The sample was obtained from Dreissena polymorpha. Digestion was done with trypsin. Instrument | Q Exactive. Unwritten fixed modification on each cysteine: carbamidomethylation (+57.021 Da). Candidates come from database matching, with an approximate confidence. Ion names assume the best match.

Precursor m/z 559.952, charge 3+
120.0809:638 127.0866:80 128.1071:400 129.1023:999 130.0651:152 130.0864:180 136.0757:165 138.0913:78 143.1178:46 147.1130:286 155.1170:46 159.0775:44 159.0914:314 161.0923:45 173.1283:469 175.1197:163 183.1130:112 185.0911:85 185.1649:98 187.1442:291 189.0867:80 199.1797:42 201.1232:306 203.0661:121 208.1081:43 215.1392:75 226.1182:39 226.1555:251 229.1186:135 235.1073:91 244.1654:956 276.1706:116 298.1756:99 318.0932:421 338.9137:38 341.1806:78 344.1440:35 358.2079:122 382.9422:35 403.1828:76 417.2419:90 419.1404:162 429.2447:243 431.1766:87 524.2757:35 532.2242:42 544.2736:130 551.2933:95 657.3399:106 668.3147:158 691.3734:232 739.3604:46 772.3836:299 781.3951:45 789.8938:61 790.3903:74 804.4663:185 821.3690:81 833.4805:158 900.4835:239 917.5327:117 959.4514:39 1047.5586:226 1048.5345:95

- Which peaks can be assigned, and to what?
  147.1130: y1 +K; 244.1654: y2 +P; 358.2079: y3 +N; 429.2447: y4 +A; 544.2736: y5 +D; 772.3836: y7 +DI; 900.4835: y8 +K; 1047.5586: y9 +F; 524.2757: y9 2+; 739.3604: y13 2+; 789.8938: y14 2+ +T; 201.1232: b2 +VT; 403.1828: b4 +SD; 129.1023: y1-H2O; 130.0864: y1-NH3; 226.1555: y2-H2O; 341.1806: y3-NH3; 183.1130: b2-H2O; 173.1283: a2; 161.0923: internal TS-CO; 189.0867: internal TS; 203.0661: internal SD; 229.1186: internal DL; 276.1706: internal FK; 318.0932: internal SDD; 344.1440: internal DDL; 419.1404: internal TSDD; 431.1766: internal SDDL; 120.0809: F immonium; 790.3903: y14 2+ M+1

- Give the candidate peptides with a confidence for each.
  VTSDDLFKDIDANPK (confidence 0.99)